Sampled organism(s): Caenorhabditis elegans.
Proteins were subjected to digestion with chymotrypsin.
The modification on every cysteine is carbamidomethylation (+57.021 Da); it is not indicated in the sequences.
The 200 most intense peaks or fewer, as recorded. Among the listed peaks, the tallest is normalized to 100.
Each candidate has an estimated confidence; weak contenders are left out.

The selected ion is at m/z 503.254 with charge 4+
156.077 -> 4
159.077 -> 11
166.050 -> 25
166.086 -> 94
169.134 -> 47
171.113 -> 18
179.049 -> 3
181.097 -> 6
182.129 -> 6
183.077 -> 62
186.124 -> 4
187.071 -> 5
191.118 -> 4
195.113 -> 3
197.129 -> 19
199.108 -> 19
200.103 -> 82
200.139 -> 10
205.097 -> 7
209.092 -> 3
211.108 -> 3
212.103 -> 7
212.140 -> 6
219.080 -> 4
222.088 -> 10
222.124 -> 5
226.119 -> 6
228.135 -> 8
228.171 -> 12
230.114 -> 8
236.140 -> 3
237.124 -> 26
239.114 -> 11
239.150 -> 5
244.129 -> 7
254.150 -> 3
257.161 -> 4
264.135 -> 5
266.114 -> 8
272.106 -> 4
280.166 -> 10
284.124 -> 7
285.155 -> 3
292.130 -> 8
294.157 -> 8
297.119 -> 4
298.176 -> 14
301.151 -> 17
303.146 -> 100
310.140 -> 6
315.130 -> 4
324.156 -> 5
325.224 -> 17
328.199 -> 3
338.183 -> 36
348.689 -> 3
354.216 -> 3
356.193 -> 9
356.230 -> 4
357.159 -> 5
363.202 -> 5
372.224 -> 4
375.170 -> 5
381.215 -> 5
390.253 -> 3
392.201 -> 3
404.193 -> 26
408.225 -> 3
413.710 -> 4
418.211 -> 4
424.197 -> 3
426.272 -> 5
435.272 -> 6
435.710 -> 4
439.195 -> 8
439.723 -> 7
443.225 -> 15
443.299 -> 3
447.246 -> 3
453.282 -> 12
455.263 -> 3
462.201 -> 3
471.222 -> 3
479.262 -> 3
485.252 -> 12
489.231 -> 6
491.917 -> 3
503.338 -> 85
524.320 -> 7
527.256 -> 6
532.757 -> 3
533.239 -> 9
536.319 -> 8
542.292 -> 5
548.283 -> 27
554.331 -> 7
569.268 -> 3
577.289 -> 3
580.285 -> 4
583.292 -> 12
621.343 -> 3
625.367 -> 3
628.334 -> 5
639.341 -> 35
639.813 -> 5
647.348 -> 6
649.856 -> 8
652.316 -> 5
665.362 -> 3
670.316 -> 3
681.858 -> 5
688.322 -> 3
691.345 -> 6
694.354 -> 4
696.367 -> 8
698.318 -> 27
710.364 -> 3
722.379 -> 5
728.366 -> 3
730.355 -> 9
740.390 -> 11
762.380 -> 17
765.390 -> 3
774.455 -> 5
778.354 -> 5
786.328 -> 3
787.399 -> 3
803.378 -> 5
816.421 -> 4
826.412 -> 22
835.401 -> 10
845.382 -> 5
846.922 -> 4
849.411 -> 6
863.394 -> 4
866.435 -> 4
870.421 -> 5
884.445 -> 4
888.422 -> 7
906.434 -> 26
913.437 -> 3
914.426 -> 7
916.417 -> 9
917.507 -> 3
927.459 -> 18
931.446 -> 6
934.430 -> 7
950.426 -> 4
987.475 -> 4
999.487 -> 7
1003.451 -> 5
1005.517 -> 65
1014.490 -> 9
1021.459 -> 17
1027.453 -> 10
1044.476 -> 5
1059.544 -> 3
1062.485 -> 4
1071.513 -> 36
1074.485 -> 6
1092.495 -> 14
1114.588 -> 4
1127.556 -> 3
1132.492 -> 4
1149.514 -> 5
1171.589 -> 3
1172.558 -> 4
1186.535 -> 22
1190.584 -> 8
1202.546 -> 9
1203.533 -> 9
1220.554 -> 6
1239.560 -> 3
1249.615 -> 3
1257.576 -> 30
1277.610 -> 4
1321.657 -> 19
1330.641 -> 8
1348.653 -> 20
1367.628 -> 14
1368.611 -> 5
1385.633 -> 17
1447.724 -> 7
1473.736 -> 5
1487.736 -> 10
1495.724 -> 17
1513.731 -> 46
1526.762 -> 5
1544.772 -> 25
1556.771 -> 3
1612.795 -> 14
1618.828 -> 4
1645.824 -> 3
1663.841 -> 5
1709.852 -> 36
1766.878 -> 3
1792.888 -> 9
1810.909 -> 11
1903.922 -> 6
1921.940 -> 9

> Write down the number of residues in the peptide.
Peptide length = 19 residues.

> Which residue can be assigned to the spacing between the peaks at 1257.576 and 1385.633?
The peaks are 128.057 apart, matching glutamine (Q) with residue mass 128.059.

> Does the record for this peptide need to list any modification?
Nope.

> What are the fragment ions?
y1: 166.09
b2-NH3: 183.08
b2: 200.10
y2: 237.12
internal-TPV-H2O: 280.17
b3-NH3: 284.12
internal-TPV: 298.18
b3: 301.15
internal-QAD: 315.13
y3: 324.16
internal-PVK: 325.22
internal-KQA: 328.20
internal-VKQ: 356.23
internal-KDK: 372.22
internal-DKM: 375.17
y7²⁺: 413.71
internal-KMSA: 418.21
internal-TPVK: 426.27
internal-KQAD: 443.23
internal-PVKQ: 453.28
internal-DKMS: 462.20
b5-H2O: 479.26
internal-PVKQA: 524.32
y10-H2O²⁺: 527.26
y5: 583.29
b6: 625.37
internal-PVKQAD: 639.34
y6: 698.32
y7: 826.41
y16-NH3²⁺: 846.92
y8: 927.46
y9: 1014.49
y10: 1071.51
y11: 1186.54
y12-H2O: 1239.56
y12: 1257.58
y13-H2O: 1367.63
y13-NH3: 1368.61
y13: 1385.63
y14-H2O: 1495.72
y14: 1513.73
y15: 1612.80
y16: 1709.85
y17-H2O: 1792.89
y17: 1810.91
y18-NH3: 1921.94

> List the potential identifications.
AQTPVKQADGSTKDKMSAF
Certainty: 0.99
Alternatives: none in contention

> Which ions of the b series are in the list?
b2, b3 and b6.

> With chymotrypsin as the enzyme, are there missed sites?
Zero.

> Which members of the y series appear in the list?
y1, y2, y3, y5, y6, y7, y8, y9, y10, y11, y12, y13, y14, y15, y16 and y17.